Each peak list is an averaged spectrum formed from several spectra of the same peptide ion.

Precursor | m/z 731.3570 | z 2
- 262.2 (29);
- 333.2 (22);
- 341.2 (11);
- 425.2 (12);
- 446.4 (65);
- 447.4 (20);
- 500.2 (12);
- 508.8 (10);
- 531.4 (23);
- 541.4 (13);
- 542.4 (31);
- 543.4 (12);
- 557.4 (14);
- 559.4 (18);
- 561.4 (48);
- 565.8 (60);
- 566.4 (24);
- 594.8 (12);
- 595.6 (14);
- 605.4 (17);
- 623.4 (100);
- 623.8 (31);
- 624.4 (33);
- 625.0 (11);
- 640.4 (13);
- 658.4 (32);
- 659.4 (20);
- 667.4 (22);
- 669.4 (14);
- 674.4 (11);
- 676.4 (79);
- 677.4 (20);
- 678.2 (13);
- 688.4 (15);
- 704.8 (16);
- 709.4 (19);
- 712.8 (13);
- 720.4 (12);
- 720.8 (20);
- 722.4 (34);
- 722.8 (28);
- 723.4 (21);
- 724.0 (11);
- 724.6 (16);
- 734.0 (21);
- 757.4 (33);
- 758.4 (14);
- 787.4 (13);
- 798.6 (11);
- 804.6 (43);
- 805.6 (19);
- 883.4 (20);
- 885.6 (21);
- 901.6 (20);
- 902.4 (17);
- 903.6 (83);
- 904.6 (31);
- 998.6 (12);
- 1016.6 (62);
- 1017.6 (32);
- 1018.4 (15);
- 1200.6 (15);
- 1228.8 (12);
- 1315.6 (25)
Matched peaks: 262.2 [y2], 333.2 [y3], 446.4 [y4], 561.4 [y5], 676.4 [y6], 804.6 [y7], 903.6 [y8], 1016.6 [y9], 623.4 [y11²⁺], 559.4 [b5], 658.4 [b6], 901.6 [b8], 1200.6 [b11], 1315.6 [b12], 885.6 [y8-H2O], 541.4 [b5-H2O], 542.4 [b5-NH3], 640.4 [b6-H2O], 531.4 [a5], 508.8 [y9²⁺ or b9²⁺], 998.6 [y9-H2O or b9-H2O], 722.4 [precursor-H2O²⁺], 447.4 [y4 iso1], 677.4 [y6 iso1], 805.6 [y7 iso1], 904.6 [y8 iso1], 1017.6 [y9 iso1]
Ranking:
- SEDNIVKDDLADK [0.99]
Modifications: none; Chemical formula: C60H100N16O26; Share of listed intensity explained: 58%; Cleavages seen: 10 of 12; Residues whose order the peaks leave open: S1-E2, D3-N4

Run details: Organism of origin: Danio rerio. Note that fragmentation was by CID. Fragment m/z values are accurate only to about 0.5.